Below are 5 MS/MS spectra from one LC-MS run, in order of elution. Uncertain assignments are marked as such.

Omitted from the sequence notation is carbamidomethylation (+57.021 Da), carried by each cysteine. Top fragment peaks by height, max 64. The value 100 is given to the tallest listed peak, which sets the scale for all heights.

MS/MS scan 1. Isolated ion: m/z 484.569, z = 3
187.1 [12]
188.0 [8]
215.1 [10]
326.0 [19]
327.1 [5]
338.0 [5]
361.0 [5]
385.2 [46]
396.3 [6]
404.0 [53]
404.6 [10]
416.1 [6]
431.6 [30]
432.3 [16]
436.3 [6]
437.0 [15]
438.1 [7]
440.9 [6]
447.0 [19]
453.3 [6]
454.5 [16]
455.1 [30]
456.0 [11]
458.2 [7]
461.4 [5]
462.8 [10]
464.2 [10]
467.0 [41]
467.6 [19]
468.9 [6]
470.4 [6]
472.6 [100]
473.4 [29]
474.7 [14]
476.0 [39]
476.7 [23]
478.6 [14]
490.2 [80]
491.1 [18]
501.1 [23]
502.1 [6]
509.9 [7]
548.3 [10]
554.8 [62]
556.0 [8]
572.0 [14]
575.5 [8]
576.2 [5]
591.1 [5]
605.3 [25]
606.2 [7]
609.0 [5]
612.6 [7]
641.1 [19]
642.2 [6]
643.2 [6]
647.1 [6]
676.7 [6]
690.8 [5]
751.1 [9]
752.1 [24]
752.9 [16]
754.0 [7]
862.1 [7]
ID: ELTEAHQAAYYR - 99%
Calculated monoisotopic mass: 1450.6841 Da | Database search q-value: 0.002
Matched peaks:
187.1 [12] <?>
188.0 [8] <?>
215.1 [10] <a2>
326.0 [19] <?>
327.1 [5] <?>
338.0 [5] <?>
361.0 [5] <?>
385.2 [46] <?>
396.3 [6] <?>
404.0 [53] <y10+++>
404.6 [10] <?>
416.1 [6] <?>
431.6 [30] <?>
432.3 [16] <?>
436.3 [6] <?>
437.0 [15] <?>
438.1 [7] <?>
440.9 [6] <b8++>
447.0 [19] <?>
453.3 [6] <?>
454.5 [16] <?>
455.1 [30] <y7++>
456.0 [11] <?>
458.2 [7] <?>
461.4 [5] <?>
462.8 [10] <?>
464.2 [10] <?>
467.0 [41] <?>
467.6 [19] <?>
468.9 [6] <?>
470.4 [6] <?>
472.6 [100] <?>
473.4 [29] <?>
474.7 [14] <?>
476.0 [39] <b9++>
476.7 [23] <?>
478.6 [14] <?>
490.2 [80] <y8++>
491.1 [18] <?>
501.1 [23] <y3>
502.1 [6] <y3 isotope>
509.9 [7] <?>
548.3 [10] <?>
554.8 [62] <y9++>
556.0 [8] <?>
572.0 [14] <?>
575.5 [8] <?>
576.2 [5] <?>
591.1 [5] <?>
605.3 [25] <y10++>
606.2 [7] <?>
609.0 [5] <?>
612.6 [7] <?>
641.1 [19] <?>
642.2 [6] <?>
643.2 [6] <y5>
647.1 [6] <?>
676.7 [6] <?>
690.8 [5] <?>
751.1 [9] <?>
752.1 [24] <?>
752.9 [16] <?>
754.0 [7] <?>
862.1 [7] <?>

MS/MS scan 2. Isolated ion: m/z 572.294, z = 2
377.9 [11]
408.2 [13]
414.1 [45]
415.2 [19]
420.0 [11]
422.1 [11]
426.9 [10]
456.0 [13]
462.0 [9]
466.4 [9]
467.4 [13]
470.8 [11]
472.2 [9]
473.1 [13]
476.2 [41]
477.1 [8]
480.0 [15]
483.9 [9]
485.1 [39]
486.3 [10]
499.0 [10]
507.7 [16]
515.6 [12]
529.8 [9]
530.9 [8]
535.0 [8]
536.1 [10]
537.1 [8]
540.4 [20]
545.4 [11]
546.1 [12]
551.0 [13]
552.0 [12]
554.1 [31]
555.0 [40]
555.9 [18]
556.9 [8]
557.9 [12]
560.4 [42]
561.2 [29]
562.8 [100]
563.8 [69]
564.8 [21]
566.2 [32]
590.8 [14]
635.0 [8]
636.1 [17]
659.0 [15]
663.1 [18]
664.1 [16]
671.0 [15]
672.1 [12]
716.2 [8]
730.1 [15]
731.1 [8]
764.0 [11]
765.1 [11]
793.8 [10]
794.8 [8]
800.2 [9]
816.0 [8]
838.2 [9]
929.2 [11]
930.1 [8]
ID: ITEEWAPAAR - 99%
Calculated monoisotopic mass: 1142.5720 Da | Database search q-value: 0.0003
Matched peaks:
377.9 [11] <?>
408.2 [13] <?>
414.1 [45] <y4>
415.2 [19] <?>
420.0 [11] <?>
422.1 [11] <?>
426.9 [10] <?>
456.0 [13] <?>
462.0 [9] <?>
466.4 [9] <?>
467.4 [13] <?>
470.8 [11] <?>
472.2 [9] <?>
473.1 [13] <b4>
476.2 [41] <?>
477.1 [8] <?>
480.0 [15] <?>
483.9 [9] <?>
485.1 [39] <y5>
486.3 [10] <y5 isotope>
499.0 [10] <?>
507.7 [16] <?>
515.6 [12] <?>
529.8 [9] <?>
530.9 [8] <?>
535.0 [8] <?>
536.1 [10] <?>
537.1 [8] <?>
540.4 [20] <?>
545.4 [11] <?>
546.1 [12] <?>
551.0 [13] <?>
552.0 [12] <?>
554.1 [31] <?>
555.0 [40] <?>
555.9 [18] <?>
556.9 [8] <?>
557.9 [12] <?>
560.4 [42] <?>
561.2 [29] <?>
562.8 [100] <?>
563.8 [69] <?>
564.8 [21] <?>
566.2 [32] <?>
590.8 [14] <?>
635.0 [8] <?>
636.1 [17] <?>
659.0 [15] <b5>
663.1 [18] <?>
664.1 [16] <?>
671.0 [15] <y6>
672.1 [12] <?>
716.2 [8] <?>
730.1 [15] <b6>
731.1 [8] <b6 isotope>
764.0 [11] <?>
765.1 [11] <?>
793.8 [10] <?>
794.8 [8] <?>
800.2 [9] <y7>
816.0 [8] <?>
838.2 [9] <?>
929.2 [11] <y8>
930.1 [8] <y8 isotope>

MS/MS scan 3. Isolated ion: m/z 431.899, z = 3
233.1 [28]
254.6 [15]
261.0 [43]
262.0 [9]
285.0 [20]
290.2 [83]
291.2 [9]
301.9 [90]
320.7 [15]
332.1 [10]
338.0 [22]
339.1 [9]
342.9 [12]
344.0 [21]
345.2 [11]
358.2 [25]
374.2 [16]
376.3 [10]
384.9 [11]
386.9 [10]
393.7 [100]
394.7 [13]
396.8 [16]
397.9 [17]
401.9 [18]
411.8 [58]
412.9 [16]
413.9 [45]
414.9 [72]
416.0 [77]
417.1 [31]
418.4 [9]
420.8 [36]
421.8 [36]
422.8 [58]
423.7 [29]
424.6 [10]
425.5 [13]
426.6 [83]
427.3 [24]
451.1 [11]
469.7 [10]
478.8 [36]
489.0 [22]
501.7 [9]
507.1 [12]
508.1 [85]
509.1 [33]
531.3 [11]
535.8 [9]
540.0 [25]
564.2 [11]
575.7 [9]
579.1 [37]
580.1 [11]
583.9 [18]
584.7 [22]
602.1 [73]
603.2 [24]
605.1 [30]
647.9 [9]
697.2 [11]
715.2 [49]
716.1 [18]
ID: TLQSDGLAGLYR - 99%
Calculated monoisotopic mass: 1292.6725 Da | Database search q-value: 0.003
Matched peaks:
233.1 [28] <?>
254.6 [15] <?>
261.0 [43] <?>
262.0 [9] <?>
285.0 [20] <?>
290.2 [83] <?>
291.2 [9] <?>
301.9 [90] <b6++>
320.7 [15] <?>
332.1 [10] <?>
338.0 [22] <y2>
339.1 [9] <?>
342.9 [12] <?>
344.0 [21] <?>
345.2 [11] <?>
358.2 [25] <b7++>
374.2 [16] <?>
376.3 [10] <?>
384.9 [11] <?>
386.9 [10] <?>
393.7 [100] <b8++>
394.7 [13] <?>
396.8 [16] <?>
397.9 [17] <?>
401.9 [18] <?>
411.8 [58] <?>
412.9 [16] <?>
413.9 [45] <?>
414.9 [72] <?>
416.0 [77] <?>
417.1 [31] <?>
418.4 [9] <?>
420.8 [36] <?>
421.8 [36] <?>
422.8 [58] <?>
423.7 [29] <?>
424.6 [10] <?>
425.5 [13] <?>
426.6 [83] <?>
427.3 [24] <?>
451.1 [11] <y3>
469.7 [10] <?>
478.8 [36] <b10++>
489.0 [22] <?>
501.7 [9] <?>
507.1 [12] <?>
508.1 [85] <y4>
509.1 [33] <y4 isotope>
531.3 [11] <?>
535.8 [9] <?>
540.0 [25] <?>
564.2 [11] <?>
575.7 [9] <?>
579.1 [37] <y5>
580.1 [11] <y5 isotope>
583.9 [18] <?>
584.7 [22] <?>
602.1 [73] <b6>
603.2 [24] <b6 isotope>
605.1 [30] <?>
647.9 [9] <?>
697.2 [11] <?>
715.2 [49] <b7>
716.1 [18] <b7 isotope>

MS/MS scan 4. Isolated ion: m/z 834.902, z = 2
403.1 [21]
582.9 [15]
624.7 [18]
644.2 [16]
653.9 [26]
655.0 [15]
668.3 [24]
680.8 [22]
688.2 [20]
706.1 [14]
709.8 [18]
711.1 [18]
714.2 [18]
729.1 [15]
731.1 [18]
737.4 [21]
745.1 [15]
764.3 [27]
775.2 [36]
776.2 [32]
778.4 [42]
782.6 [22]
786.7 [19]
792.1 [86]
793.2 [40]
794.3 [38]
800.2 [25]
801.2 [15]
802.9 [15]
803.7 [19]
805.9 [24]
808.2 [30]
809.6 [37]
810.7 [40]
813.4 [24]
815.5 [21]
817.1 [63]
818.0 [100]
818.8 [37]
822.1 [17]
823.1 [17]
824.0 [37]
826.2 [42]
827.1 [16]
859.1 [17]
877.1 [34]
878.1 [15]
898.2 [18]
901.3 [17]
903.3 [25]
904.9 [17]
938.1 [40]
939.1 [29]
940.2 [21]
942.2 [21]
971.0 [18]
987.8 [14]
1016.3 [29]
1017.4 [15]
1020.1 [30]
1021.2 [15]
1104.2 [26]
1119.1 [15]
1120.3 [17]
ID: FSSVEVDLPAMM[+15.9949]AQK - 45%; or FSSVEVDLPAM[+15.9949]MAQK - 45%
Too few site-determining ions to place the modification firmly.
Matched peaks (best match):
403.1 [21] <b4-H2O>
582.9 [15] <?>
624.7 [18] <y11++>
644.2 [16] <?>
653.9 [26] <?>
655.0 [15] <?>
668.3 [24] <?>
680.8 [22] <?>
688.2 [20] <?>
706.1 [14] <?>
709.8 [18] <?>
711.1 [18] <?>
714.2 [18] <?>
729.1 [15] <?>
731.1 [18] <?>
737.4 [21] <?>
745.1 [15] <?>
764.3 [27] <b7>
775.2 [36] <?>
776.2 [32] <?>
778.4 [42] <?>
782.6 [22] <?>
786.7 [19] <?>
792.1 [86] <y7>
793.2 [40] <y7 isotope>
794.3 [38] <?>
800.2 [25] <?>
801.2 [15] <?>
802.9 [15] <?>
803.7 [19] <?>
805.9 [24] <?>
808.2 [30] <?>
809.6 [37] <?>
810.7 [40] <?>
813.4 [24] <?>
815.5 [21] <?>
817.1 [63] <?>
818.0 [100] <?>
818.8 [37] <?>
822.1 [17] <?>
823.1 [17] <?>
824.0 [37] <?>
826.2 [42] <?>
827.1 [16] <?>
859.1 [17] <?>
877.1 [34] <b8>
878.1 [15] <b8 isotope>
898.2 [18] <?>
901.3 [17] <?>
903.3 [25] <?>
904.9 [17] <?>
938.1 [40] <?>
939.1 [29] <?>
940.2 [21] <?>
942.2 [21] <?>
971.0 [18] <?>
987.8 [14] <?>
1016.3 [29] <?>
1017.4 [15] <?>
1020.1 [30] <y9>
1021.2 [15] <y9 isotope>
1104.2 [26] <?>
1119.1 [15] <y10>
1120.3 [17] <?>

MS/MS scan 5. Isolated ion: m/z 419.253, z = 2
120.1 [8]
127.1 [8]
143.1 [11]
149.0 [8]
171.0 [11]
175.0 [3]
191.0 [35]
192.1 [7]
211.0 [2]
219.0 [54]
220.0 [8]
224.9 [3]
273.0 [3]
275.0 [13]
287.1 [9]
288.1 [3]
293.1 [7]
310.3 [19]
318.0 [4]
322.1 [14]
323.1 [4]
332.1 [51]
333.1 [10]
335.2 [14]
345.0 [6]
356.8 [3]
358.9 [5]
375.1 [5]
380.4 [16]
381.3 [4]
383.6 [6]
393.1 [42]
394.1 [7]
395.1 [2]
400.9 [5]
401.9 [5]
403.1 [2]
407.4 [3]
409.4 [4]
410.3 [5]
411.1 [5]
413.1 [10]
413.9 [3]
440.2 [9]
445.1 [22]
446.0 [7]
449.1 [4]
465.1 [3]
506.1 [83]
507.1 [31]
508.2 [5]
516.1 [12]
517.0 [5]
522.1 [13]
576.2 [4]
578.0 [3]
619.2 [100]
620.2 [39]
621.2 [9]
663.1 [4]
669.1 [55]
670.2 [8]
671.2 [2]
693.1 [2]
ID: AFIIAFR - 98%
Calculated monoisotopic mass: 836.4909 Da | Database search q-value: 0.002
Matched peaks:
120.1 [8] <?>
127.1 [8] <?>
143.1 [11] <?>
149.0 [8] <?>
171.0 [11] <?>
175.0 [3] <y1>
191.0 [35] <a2>
192.1 [7] <?>
211.0 [2] <?>
219.0 [54] <b2>
220.0 [8] <?>
224.9 [3] <?>
273.0 [3] <?>
275.0 [13] <?>
287.1 [9] <?>
288.1 [3] <?>
293.1 [7] <?>
310.3 [19] <y5++>
318.0 [4] <?>
322.1 [14] <y2>
323.1 [4] <?>
332.1 [51] <b3>
333.1 [10] <?>
335.2 [14] <?>
345.0 [6] <?>
356.8 [3] <?>
358.9 [5] <?>
375.1 [5] <y3-H2O>
380.4 [16] <?>
381.3 [4] <?>
383.6 [6] <?>
393.1 [42] <y3>
394.1 [7] <y3 isotope>
395.1 [2] <?>
400.9 [5] <?>
401.9 [5] <?>
403.1 [2] <?>
407.4 [3] <?>
409.4 [4] <?>
410.3 [5] <?>
411.1 [5] <?>
413.1 [10] <?>
413.9 [3] <?>
440.2 [9] <?>
445.1 [22] <b4>
446.0 [7] <b4 isotope>
449.1 [4] <?>
465.1 [3] <?>
506.1 [83] <y4>
507.1 [31] <y4 isotope>
508.2 [5] <?>
516.1 [12] <b5>
517.0 [5] <b5 isotope>
522.1 [13] <?>
576.2 [4] <?>
578.0 [3] <?>
619.2 [100] <y5>
620.2 [39] <y5 isotope>
621.2 [9] <?>
663.1 [4] <?>
669.1 [55] <?>
670.2 [8] <?>
671.2 [2] <?>
693.1 [2] <?>

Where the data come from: Enzymatic digestion was performed using trypsin. Fragmentation used: CID. MS2 resolution: low (0.5 m/z tolerance).